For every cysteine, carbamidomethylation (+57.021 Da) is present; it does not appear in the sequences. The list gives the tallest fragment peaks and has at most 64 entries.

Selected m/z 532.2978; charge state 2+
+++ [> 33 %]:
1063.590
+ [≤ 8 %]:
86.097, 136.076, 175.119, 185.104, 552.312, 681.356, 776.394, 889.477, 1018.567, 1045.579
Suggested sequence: [Formyl]-RVVETYIR
Est. probability: 0.35
Other possibilities: none in contention
Peak assignments: 1063.590 -> parent+, 175.119 -> y1+, 86.097 -> imm L/I, 776.394 -> b6+, 889.477 -> b7+, 681.356 -> y5+, 136.076 -> imm Y, 552.312 -> y4+, 185.104 -> b1+

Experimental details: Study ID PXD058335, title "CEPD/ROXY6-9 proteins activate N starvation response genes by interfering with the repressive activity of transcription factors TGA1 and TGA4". Sampled organism(s): Arabidopsis thaliana. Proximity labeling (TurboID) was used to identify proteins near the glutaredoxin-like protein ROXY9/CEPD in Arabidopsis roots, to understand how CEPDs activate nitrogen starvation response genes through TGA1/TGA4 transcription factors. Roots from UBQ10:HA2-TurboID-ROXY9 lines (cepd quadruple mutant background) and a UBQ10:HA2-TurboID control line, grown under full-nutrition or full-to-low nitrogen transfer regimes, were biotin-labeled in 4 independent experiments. The sample: strain: Col-0; material: root; treatment: biotin 150 µM, 1 h; extract: streptavidin pull-down of biotinylated proteins. Digestion enzyme: trypsin. Mass spectrometer: Q Exactive HF. Fragment m/z values are singly charged equivalents where a charge could be assigned, and as recorded otherwise.